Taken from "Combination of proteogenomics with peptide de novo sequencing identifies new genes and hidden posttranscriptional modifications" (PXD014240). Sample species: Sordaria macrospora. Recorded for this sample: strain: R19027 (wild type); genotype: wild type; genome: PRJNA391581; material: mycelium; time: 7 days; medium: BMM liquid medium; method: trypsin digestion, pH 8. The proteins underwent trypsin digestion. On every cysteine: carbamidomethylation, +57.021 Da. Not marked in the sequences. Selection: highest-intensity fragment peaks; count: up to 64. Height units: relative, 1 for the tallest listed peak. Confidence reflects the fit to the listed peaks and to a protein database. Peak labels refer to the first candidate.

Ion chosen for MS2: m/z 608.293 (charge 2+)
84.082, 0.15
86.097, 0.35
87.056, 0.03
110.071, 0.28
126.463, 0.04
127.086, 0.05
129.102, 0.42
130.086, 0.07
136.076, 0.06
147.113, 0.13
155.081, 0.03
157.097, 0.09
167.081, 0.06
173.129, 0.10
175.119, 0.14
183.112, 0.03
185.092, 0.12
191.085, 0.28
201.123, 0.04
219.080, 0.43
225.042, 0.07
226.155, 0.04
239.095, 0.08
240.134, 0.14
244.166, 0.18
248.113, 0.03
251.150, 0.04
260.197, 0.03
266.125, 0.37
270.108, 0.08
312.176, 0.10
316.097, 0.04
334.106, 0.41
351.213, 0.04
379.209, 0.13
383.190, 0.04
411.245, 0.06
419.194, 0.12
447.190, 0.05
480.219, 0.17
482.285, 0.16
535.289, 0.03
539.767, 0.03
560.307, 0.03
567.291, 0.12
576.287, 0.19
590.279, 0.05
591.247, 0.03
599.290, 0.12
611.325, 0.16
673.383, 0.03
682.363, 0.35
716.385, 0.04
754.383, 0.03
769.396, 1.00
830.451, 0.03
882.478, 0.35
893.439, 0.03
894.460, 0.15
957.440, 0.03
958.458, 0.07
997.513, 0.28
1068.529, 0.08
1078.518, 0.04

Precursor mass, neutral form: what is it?
It is 1214.571 Da, since (m/z − 1.00728) × 2 gives that value.

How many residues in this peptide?
It contains 11 residues.

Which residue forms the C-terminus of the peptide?
R, arginine.

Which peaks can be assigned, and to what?
175.119 (y_1) | 312.176 (y_2) | 411.245 (y_3) | 482.285 (y_4) | 611.325 (y_5) | 682.363 (y_6) | 769.396 (y_7) | 882.478 (y_8) | 997.513 (y_9) | 219.080 (b_2) | 334.106 (b_3) | 447.190 (b_4) | 155.081 (b_2-CH4SO) | 270.108 (b_3-CH4SO) | 316.097 (b_3-H2O) | 383.190 (b_4-CH4SO) | 191.085 (a_2) | 419.194 (a_4) | 599.290 (p-H2O²⁺) | 173.129 (int IS-CO) | 183.112 (int IS-H2O) | 201.123 (int IS) | 86.097 (imm L/I) | 110.071 (imm H)

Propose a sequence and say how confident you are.
M(ox)ADISAEAVHR, probability 99%

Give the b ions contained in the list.
b2, b3 and b4.

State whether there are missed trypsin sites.
Count: 0.